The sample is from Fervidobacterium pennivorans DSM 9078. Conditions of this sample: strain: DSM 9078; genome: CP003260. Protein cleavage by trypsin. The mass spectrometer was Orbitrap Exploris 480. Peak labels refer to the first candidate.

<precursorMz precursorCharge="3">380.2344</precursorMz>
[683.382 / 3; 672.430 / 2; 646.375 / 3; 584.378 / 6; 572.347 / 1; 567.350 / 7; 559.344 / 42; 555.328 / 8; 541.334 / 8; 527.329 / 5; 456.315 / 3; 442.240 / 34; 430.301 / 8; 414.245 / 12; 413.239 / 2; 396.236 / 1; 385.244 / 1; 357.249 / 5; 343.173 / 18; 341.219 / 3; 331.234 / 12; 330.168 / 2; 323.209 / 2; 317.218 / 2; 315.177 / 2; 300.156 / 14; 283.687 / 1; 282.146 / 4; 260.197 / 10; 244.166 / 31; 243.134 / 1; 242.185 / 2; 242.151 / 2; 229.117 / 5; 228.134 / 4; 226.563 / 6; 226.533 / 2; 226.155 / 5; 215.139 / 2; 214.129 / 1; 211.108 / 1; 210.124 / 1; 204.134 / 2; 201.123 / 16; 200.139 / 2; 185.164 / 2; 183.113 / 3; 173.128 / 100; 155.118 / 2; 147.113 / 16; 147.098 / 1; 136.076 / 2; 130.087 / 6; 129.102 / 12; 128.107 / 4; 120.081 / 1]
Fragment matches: y1 +K 147.11, y2 +P 244.17, y3 +L 357.25, y4 +V 456.32, y5 +Q 584.38, b2 +RG 214.13, b3 +E 343.17, b4 +V 442.24, b5 +I 555.33, b6 +Q 683.38, y1-H2O 129.10, y1-NH3 130.09, y2-H2O 226.16, y5-NH3 567.35, a3 315.18, a4 414.25, a5 527.33, VIQ internal 341.22
Rank 1: RGEVIQVLPK
Confidence: secure, 99%
Theoretical neutral mass: 1137.6870 Da | Error: -4.9 ppm | Share of listed intensity explained: 40% | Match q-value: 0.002 | Protein: Large ribosomal subunit protein uL24 (rplX, H9UD86) | Location: 22-31 | Species: Fervidobacterium pennivorans | Observed mass: 1137.681 Da